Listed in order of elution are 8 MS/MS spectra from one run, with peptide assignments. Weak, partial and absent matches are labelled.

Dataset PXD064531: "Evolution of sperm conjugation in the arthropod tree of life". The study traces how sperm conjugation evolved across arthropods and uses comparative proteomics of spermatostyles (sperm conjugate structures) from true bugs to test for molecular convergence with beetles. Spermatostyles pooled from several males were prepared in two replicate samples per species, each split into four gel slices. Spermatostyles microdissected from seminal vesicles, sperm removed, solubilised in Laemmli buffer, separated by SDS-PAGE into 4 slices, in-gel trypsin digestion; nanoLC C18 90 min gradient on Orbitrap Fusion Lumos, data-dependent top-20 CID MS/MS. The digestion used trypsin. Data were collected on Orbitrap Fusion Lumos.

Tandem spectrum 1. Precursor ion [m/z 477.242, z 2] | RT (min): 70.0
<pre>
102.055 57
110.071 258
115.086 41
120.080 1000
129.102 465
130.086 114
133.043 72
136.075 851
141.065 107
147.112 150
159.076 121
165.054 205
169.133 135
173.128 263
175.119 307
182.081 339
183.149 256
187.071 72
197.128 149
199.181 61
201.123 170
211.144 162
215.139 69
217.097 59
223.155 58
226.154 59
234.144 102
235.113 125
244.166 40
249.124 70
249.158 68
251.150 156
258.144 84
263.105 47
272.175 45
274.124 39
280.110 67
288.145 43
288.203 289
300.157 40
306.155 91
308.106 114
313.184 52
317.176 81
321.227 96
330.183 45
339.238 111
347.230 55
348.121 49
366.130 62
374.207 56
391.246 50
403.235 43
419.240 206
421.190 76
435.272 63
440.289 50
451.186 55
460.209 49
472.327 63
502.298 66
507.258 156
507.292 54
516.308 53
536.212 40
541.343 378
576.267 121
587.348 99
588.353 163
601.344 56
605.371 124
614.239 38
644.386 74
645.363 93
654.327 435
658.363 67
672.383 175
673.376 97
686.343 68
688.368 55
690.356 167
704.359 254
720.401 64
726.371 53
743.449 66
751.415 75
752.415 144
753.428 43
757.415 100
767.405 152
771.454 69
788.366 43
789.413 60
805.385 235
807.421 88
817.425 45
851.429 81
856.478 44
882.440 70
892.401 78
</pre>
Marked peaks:
y1 +K: 147.112
y2 +S: 234.144
y3 +L: 347.230
y4 +C[Carbamidomethyl]: 507.258
y5 +F: 654.327
y6 +I: 767.405
y7 +D: 882.440
b2 +AD: 187.071
b3 +I: 300.157
y1-H2O: 129.102
y1-NH3: 130.086
a2: 159.076
Imm-F: 120.080
Imm-C(cam): 133.043
Proposed peptide: ADIFC[Carbamidomethyl]LSK
Probability correct: 95%
Not ruled out: none
Matched intensity: 24%; Backbone bonds with an ion: 7 of 7; Observed mass: 952.469 Da

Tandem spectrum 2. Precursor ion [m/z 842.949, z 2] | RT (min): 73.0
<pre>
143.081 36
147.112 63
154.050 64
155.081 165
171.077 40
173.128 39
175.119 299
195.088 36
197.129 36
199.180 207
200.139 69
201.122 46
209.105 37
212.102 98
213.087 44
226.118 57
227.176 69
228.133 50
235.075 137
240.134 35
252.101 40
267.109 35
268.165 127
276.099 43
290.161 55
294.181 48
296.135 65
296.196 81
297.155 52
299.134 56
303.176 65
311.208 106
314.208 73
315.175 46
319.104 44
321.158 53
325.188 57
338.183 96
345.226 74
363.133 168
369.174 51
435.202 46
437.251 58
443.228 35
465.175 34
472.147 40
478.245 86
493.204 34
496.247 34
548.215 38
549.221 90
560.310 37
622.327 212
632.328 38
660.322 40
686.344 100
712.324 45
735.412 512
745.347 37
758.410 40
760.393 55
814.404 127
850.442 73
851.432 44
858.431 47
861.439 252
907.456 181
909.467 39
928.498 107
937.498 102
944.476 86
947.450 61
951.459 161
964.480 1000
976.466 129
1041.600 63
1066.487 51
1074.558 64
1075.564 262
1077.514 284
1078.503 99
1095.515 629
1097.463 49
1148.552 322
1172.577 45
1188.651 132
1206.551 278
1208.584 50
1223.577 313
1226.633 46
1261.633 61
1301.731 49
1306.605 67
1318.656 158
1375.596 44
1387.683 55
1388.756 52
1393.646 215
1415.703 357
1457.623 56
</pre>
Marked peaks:
y1 +R: 175.119
y2 +Q: 303.176
y5 +TVE: 632.328
y6 +Q: 760.393
y7 +T: 861.439
y8 +D: 976.466
y9 +T: 1077.514
y10 +A: 1148.552
y11 +L: 1261.633
y12 +G: 1318.656
y13 +P: 1415.703
int GLP: 268.165
int GLPG: 325.188
Proposed peptide: VGLPGLATDTQTVEQR
Probability correct: 99%
Not ruled out: none
Matched intensity: 20%; Backbone bonds with an ion: 11 of 15; Observed mass: 1683.883 Da

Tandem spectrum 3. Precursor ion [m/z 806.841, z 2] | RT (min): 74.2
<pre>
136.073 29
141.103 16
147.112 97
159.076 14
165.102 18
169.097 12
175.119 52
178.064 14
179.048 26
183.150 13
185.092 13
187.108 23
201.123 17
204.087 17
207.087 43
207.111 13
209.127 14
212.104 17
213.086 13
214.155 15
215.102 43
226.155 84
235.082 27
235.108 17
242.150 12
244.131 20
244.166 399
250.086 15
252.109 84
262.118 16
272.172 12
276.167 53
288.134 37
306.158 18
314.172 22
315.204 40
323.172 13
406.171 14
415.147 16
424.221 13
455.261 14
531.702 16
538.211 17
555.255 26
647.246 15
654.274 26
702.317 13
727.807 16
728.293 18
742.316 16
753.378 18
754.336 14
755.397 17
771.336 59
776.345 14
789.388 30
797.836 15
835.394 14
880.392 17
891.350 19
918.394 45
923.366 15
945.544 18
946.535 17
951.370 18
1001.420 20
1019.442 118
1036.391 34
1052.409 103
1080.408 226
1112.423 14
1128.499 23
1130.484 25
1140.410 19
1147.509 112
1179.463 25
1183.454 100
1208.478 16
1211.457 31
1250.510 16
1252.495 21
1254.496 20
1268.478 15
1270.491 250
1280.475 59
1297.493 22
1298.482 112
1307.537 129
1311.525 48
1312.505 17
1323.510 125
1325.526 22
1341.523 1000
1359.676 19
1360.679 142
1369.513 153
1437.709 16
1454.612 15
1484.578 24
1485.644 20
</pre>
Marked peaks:
y1 +K: 147.112
y2 +P: 244.166
y3 +A: 315.204
y7: 771.336
y8 +F: 918.394
y9 +T: 1019.442
y10 +Q: 1147.509
y11 +C[Carbamidomethyl]: 1307.537
y11++: 654.274
y12 +F: 1454.612
y12++: 727.807
b2 +AS: 159.076
b9: 1080.408
b10 +M: 1211.457
b11 +S: 1298.482
b12 +A: 1369.513
y2-H2O: 226.155
y10-NH3: 1130.484
b3-H2O: 288.134
b11-H2O: 1280.475
a9: 1052.409
a10: 1183.454
a11: 1270.491
a12: 1341.523
precursor-H2O++: 797.836
Proposed peptide: ASFC[Carbamidomethyl]QTFSEMSAPK and a sodium ion in place of a proton (+21.982 Da), position not fixed by the fragments
Probability correct: 90%
Not ruled out: none
Observed mass: 1611.667 Da

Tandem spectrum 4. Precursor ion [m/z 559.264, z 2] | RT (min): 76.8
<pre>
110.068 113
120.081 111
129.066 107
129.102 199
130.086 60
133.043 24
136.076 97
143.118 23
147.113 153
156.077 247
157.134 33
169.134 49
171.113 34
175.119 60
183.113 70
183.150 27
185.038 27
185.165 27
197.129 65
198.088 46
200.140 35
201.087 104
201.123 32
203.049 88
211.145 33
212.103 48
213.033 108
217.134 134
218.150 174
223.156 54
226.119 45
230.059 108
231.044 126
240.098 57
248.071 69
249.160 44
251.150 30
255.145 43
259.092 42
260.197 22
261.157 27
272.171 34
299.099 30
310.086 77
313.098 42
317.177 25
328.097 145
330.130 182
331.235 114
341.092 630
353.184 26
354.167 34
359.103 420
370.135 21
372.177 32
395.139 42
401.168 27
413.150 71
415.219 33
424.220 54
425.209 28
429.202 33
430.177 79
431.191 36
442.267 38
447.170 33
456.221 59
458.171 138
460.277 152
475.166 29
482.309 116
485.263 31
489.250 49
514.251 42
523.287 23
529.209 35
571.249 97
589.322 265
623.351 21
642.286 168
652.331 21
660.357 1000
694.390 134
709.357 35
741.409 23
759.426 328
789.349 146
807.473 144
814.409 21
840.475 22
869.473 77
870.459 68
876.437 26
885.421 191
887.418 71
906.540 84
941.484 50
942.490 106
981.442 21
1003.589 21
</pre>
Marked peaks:
y1 +K: 147.113
y2 +A: 218.150
y3 +L: 331.235
y4 +E: 460.277
y5 +E: 589.322
y6 +A: 660.357
y7 +V: 759.426
y8 +Q[Ammonia-loss]: 870.459
b2 +C[Carbamidomethyl]S: 248.071
b3 +Q[Ammonia-loss]: 359.103
b4 +V: 458.171
b5 +A: 529.209
y1-H2O: 129.102
y1-NH3: 130.086
y2-H2O: 200.140
y2-NH3: 201.123
y4-H2O: 442.267
y7-H2O: 741.409
b2-H2O: 230.059
b3-H2O: 341.092
a1: 133.043
a4: 430.177
int VA-CO: 143.118
int VA: 171.113
int AE: 201.087
int EE: 259.092
int AEE: 330.130
int EEL-H2O: 354.167
int EEL: 372.177
int VAEE: 429.202
Proposed peptide: C[Carbamidomethyl]SQ[Ammonia-loss]VAEELAK
Probability correct: 70%
Not ruled out: other (prob. 30%)
Observed mass: 1116.513 Da

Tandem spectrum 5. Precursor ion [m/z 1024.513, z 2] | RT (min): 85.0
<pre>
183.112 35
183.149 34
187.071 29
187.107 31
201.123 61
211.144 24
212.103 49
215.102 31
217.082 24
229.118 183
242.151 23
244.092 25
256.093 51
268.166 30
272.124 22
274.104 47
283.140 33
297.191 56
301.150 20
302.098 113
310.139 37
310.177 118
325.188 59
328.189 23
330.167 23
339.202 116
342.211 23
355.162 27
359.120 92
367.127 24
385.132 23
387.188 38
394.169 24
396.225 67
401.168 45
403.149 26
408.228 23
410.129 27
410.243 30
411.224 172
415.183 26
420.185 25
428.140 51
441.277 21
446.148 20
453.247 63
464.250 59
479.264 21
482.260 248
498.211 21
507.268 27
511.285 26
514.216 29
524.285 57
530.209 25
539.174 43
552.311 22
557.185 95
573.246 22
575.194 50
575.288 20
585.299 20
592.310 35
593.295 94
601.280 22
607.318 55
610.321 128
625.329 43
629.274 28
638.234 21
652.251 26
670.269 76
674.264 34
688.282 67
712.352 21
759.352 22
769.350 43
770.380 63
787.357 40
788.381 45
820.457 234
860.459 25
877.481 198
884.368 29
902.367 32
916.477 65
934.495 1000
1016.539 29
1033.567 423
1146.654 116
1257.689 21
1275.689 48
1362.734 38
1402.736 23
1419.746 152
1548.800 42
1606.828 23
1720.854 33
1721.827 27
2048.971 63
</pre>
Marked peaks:
y2 +YK: 310.177
y3 +T: 411.224
y4 +A: 482.260
y5 +Q: 610.321
y7 +PL: 820.457
y8 +G: 877.481
y9 +G: 934.495
y10 +V: 1033.567
y11 +L: 1146.654
y12 +E: 1275.689
y13 +S: 1362.734
y14 +G: 1419.746
y15 +E: 1548.800
y17 +N[Deamidated]G: 1720.854
b2 +LD: 229.118
b3 +V: 328.189
b6 +N[Deamidated]GE: 629.274
b9 +GSE: 902.367
y4-H2O: 464.250
y5-H2O: 592.310
y5-NH3: 593.295
y8-NH3: 860.459
y9-H2O: 916.477
y10-NH3: 1016.539
y12-H2O: 1257.689
y14-NH3: 1402.736
b9-H2O: 884.368
b18-NH3: 1721.827
a2: 201.123
a6: 601.280
int PL-CO: 183.149
int GE: 187.071
int DV-CO: 187.107
int PL: 211.144
int GGP: 212.103
int DV: 215.102
int SE: 217.082
int LQ: 242.151
int GEG: 244.092
int EGS-H2O: 256.093
int GPL: 268.166
int VN[Deamidated]G: 272.124
int EGS: 274.104
int QAT-H2O: 283.140
int QAT: 301.150
int N[Deamidated]GE: 302.098
int GGPL: 325.188
int SEL: 330.167
int PLQ: 339.202
int N[Deamidated]GEG: 359.120
int GSEL: 387.188
int GPLQ: 396.225
int VN[Deamidated]GE: 401.168
int EGSE: 403.149
int PLQA: 410.243
int PLQAT: 511.285
Proposed peptide: LDVN[Deamidated]GEGSELVGGPLQATYK
Probability correct: 98%
Not ruled out: none
Matched intensity: 75%; Backbone bonds with an ion: 15 of 19; Observed mass: 2047.011 Da

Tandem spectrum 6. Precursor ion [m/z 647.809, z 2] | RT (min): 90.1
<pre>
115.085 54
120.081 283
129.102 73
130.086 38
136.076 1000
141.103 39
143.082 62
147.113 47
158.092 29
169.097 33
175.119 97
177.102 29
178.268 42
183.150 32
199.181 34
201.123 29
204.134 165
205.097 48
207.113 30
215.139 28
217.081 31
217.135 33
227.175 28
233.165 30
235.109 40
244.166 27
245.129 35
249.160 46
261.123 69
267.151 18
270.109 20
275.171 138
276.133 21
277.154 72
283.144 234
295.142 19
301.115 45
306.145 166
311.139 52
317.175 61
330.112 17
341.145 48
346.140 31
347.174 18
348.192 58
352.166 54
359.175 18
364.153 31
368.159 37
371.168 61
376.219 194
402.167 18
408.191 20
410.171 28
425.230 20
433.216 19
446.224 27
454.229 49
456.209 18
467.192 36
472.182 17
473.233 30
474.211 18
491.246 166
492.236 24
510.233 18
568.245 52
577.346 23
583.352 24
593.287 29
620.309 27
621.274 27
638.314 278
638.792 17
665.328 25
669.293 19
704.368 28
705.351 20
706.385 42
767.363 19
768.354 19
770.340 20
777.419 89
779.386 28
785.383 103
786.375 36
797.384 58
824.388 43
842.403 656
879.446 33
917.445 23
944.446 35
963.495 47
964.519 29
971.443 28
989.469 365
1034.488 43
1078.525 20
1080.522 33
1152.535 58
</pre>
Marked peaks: no ion series assigned
Proposed peptide: none found
Observed mass: 1293.603 Da

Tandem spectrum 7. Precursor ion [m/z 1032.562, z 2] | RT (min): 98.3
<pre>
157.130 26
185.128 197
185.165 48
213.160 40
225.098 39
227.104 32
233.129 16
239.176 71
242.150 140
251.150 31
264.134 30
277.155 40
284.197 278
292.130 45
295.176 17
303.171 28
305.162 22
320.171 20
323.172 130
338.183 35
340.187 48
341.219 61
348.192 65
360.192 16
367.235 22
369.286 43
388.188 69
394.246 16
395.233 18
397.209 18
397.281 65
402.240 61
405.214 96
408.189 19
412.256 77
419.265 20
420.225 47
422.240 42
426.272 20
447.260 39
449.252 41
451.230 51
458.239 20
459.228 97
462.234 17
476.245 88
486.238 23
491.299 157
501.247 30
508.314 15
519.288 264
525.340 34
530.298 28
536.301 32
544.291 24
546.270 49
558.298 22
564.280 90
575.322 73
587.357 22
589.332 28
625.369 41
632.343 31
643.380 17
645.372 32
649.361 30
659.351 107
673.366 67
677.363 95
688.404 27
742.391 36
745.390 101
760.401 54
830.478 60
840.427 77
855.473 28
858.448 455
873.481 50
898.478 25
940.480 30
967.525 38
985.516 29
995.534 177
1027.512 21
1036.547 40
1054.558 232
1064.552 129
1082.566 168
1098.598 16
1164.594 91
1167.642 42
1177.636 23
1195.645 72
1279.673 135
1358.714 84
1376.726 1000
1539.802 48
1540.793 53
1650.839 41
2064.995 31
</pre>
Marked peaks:
y5: 632.343
y9: 1054.558
y11 +PQ: 1279.673
y12 +P: 1376.726
y13 +Y: 1539.802
b2 +LA: 185.128
b3 +V: 284.197
b4 +I: 397.281
b5 +Q: 525.340
b6 +Y: 688.404
y2-H2O: 277.155
y4-H2O: 501.247
y7-H2O: 840.427
y9-H2O: 1036.547
y10-H2O: 1164.594
y12-H2O: 1358.714
b5-NH3: 508.314
a4: 369.286
int VI-CO: 185.165
int VI: 213.160
int HS: 225.098
int PE: 227.104
int IQ: 242.150
int LH: 251.150
int QY-CO: 264.134
int QY: 292.130
int LHS-H2O: 320.171
int PPQ: 323.172
int LHS: 338.183
int PEL: 340.187
int VIQ: 341.219
int IQY: 405.214
int AVIQ: 412.256
int PPQP: 420.225
int PQPV: 422.240
int QYPP: 486.238
int PELHS: 564.280
int PVPELH: 673.366
int PELHSI: 677.363
y13 M+1: 1540.793
Proposed peptide: LAVIQYPPQPVPELHSIY
Probability correct: 99%
Not ruled out: none
Matched intensity: 52%; Backbone bonds with an ion: 8 of 17; Observed mass: 2063.109 Da

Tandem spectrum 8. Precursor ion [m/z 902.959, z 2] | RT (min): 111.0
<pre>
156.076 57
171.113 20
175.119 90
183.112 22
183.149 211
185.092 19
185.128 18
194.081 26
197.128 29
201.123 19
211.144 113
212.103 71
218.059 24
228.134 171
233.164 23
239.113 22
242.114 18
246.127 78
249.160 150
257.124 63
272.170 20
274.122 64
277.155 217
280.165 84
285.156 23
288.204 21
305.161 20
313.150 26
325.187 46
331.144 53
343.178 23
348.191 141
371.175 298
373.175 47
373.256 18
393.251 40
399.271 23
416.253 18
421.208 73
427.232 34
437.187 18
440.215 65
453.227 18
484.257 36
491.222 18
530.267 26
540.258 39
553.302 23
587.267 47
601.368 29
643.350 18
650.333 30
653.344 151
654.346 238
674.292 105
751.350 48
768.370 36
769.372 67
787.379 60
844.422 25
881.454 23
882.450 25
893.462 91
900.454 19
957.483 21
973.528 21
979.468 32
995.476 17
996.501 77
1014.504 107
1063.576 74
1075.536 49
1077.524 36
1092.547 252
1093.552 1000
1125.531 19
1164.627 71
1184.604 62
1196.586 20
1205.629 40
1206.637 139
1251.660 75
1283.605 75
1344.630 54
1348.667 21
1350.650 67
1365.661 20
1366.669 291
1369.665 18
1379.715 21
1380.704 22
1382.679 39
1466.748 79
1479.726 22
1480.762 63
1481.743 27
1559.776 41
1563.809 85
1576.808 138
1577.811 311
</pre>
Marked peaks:
y1 +H: 156.076
y2 +T: 257.124
y4 +GL: 427.232
y5 +C[Carbamidomethyl]: 587.267
y6 +S: 674.292
y7 +L: 787.379
y8 +I: 900.454
y9 +G: 957.483
y10 +G: 1014.504
y12 +GL: 1184.604
y13 +C[Carbamidomethyl]: 1344.630
b2 +YL: 277.155
b3 +A: 348.191
y2-H2O: 239.113
y7-H2O: 769.372
y8-H2O: 882.450
y10-H2O: 996.501
a2: 249.160
Proposed peptide: YLALC[Carbamidomethyl]GLGGILSC[Carbamidomethyl]GLTH
Probability correct: 99%
Not ruled out: none
Matched intensity: 18%; Backbone bonds with an ion: 13 of 16; Observed mass: 1803.903 Da